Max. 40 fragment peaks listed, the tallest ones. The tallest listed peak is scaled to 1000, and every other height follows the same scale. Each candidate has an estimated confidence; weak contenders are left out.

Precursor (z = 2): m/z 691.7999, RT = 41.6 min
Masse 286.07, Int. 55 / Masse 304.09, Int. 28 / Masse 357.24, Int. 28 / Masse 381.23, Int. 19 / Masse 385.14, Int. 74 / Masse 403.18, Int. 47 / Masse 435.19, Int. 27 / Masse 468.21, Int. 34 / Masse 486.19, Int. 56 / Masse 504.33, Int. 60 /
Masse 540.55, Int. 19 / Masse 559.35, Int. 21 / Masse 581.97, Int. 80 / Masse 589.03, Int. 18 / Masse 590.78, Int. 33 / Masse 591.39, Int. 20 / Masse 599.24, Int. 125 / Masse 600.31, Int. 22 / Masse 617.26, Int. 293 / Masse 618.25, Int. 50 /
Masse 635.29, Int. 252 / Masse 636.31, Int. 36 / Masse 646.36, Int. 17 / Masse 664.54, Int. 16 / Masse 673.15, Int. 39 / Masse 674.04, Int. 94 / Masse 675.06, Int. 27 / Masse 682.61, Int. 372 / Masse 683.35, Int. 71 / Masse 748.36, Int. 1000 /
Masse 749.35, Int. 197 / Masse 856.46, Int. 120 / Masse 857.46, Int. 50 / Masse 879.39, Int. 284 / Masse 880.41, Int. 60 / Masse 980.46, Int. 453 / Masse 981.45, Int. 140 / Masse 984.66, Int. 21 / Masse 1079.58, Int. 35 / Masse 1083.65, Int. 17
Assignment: SDTVTMPTDEMR
ID confidence: 0.99
Formula: C54H91N15O23S2
Monoisotopic mass: 1381.5854 Da
Precursor mass error: -0.1 ppm
Bond coverage: 6 of 11
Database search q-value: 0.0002
Source protein: Low specificity L-threonine aldolase (ltaE, Q182T0)
Location: 8-19
Species: Clostridioides difficile
Precursor neutral mass: 1381.585 Da
Residues whose order the peaks leave open: S1-D2, P7-D9, E10-R12
Interpreted peaks:
Masse 286.07, Int. 55 (b3-H2O) / Masse 304.09, Int. 28 (b3) / Masse 357.24, Int. 28 (unknown) / Masse 381.23, Int. 19 (unknown) / Masse 385.14, Int. 74 (b4-H2O) / Masse 403.18, Int. 47 (b4) / Masse 435.19, Int. 27 (y3) / Masse 468.21, Int. 34 (unknown) / Masse 486.19, Int. 56 (b5-H2O) / Masse 504.33, Int. 60 (b5) /
Masse 540.55, Int. 19 (unknown) / Masse 559.35, Int. 21 (unknown) / Masse 581.97, Int. 80 (unknown) / Masse 589.03, Int. 18 (unknown) / Masse 590.78, Int. 33 (y10^2) / Masse 591.39, Int. 20 (unknown) / Masse 599.24, Int. 125 (unknown) / Masse 600.31, Int. 22 (unknown) / Masse 617.26, Int. 293 (b6-H2O) / Masse 618.25, Int. 50 (b6-H2O iso1) /
Masse 635.29, Int. 252 (b6) / Masse 636.31, Int. 36 (b6 iso1) / Masse 646.36, Int. 17 (unknown) / Masse 664.54, Int. 16 (unknown) / Masse 673.15, Int. 39 (unknown) / Masse 674.04, Int. 94 (unknown) / Masse 675.06, Int. 27 (unknown) / Masse 682.61, Int. 372 (precursor-H2O^2) / Masse 683.35, Int. 71 (unknown) / Masse 748.36, Int. 1000 (y6) /
Masse 749.35, Int. 197 (y6 iso1) / Masse 856.46, Int. 120 (unknown) / Masse 857.46, Int. 50 (unknown) / Masse 879.39, Int. 284 (y7) / Masse 880.41, Int. 60 (y7 iso1) / Masse 980.46, Int. 453 (y8) / Masse 981.45, Int. 140 (y8 iso1) / Masse 984.66, Int. 21 (unknown) / Masse 1079.58, Int. 35 (y9) / Masse 1083.65, Int. 17 (unknown)

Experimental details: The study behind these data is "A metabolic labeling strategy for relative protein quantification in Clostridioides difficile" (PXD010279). Sample source (organism): Clostridioides difficile 630. Conditions of this sample: strain: 630Δerm; material: cells; extract: cytosolic protein fraction; medium: brain heart infusion (BHI) complex medium; time: late exponential phase; internal standard: 15N-labelled cells grown on 15N-CDCM. Cleaved with trypsin. The fragmentation method was CID, and the measurements were made on LTQ Orbitrap Velos. Fragment tolerance: 0.5 m/z.